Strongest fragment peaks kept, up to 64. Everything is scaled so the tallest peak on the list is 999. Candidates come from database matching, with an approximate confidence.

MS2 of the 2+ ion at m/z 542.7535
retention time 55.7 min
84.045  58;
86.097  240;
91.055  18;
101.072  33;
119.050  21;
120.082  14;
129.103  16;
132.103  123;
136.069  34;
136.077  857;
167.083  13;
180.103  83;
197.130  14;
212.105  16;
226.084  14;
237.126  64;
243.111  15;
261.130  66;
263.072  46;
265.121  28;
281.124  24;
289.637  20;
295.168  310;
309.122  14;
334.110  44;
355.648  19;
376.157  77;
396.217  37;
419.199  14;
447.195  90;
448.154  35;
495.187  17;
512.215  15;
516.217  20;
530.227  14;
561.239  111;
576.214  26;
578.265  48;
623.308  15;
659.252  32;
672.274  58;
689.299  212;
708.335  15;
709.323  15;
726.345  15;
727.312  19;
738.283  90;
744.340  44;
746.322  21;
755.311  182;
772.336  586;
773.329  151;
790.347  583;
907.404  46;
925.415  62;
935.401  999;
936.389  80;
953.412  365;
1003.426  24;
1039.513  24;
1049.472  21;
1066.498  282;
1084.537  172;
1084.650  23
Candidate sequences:
#1 IM[+15.9949]DANQTYL, confident
Modifications: oxidation on M2
Monoisotopic mass: 1083.4907 Da
Error: +1.6 ppm
Intensity explained: 76%
Residues the ladder does not order: I1-M2
Labelled peaks: 132.103 y1, 295.168 y2, 396.217 y3, 261.130 b2, 376.157 b3, 447.195 b4, 561.239 b5, 689.299 b6, 790.347 b7, 953.412 b8, 197.130 b2-CH4SO, 672.274 b6-NH3, 726.345 b7-CH4SO, 772.336 b7-H2O, 935.401 b8-H2O, 936.389 b8-NH3, 419.199 a4, 925.415 a8, 237.126 int. TY-CO, 243.111 int. NQ, 263.072 int. M[+15.9949]D, 265.121 int. TY, 334.110 int. M[+15.9949]DA, 448.154 int. M[+15.9949]DAN, 84.045 immonium Q-NH3, 86.097 immonium L/I, 101.072 immonium Q, 136.077 immonium Y

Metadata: Sample from Homo sapiens. No protease was used to prepare these peptides. Instrument = Orbitrap Fusion.